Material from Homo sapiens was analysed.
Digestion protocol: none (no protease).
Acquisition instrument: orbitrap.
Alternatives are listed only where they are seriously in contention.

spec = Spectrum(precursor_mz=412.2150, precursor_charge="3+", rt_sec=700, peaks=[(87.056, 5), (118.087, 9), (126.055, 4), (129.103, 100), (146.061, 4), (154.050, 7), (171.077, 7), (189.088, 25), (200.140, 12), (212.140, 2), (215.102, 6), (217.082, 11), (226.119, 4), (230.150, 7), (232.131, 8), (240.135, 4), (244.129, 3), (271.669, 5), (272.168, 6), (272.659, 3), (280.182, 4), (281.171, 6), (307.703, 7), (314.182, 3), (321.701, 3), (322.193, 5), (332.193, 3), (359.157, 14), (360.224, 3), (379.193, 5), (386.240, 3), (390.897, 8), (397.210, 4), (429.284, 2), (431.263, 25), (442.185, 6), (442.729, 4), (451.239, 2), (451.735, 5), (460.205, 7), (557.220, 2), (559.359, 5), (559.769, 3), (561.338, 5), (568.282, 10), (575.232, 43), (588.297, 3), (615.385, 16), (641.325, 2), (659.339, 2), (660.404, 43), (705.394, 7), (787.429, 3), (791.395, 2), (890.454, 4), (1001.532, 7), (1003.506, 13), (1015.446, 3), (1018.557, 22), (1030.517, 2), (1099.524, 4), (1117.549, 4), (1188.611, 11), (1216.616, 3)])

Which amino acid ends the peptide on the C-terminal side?
V = valine.

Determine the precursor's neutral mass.
The calculation (m/z − 1.00728) × 3 returns 1233.623 Da.

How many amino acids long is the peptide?
Peptide length = 11 residues.

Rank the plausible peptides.
SEKDDTKAKNV [99%]

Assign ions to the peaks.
{"118.09": "y1", "232.13": "y2", "360.22": "y3", "431.26": "y4", "559.36": "y5", "280.18": "y5²⁺", "660.40": "y6", "890.45": "y8", "1018.56": "y9", "217.08": "b2", "460.21": "b4", "575.23": "b5", "1003.51": "b9", "1117.55": "b10", "215.10": "y2-NH3", "271.67": "y5-NH3²⁺", "321.70": "y6-H2O²⁺", "322.19": "y6-NH3²⁺", "1001.53": "y9-NH3", "557.22": "b5-H2O", "189.09": "a2", "200.14": "internal-KA", "212.14": "internal-TK-H2O", "230.15": "internal-TK", "244.13": "internal-KD", "314.18": "internal-AKN", "359.16": "internal-KDD", "429.28": "internal-TKAK", "87.06": "N immonium"}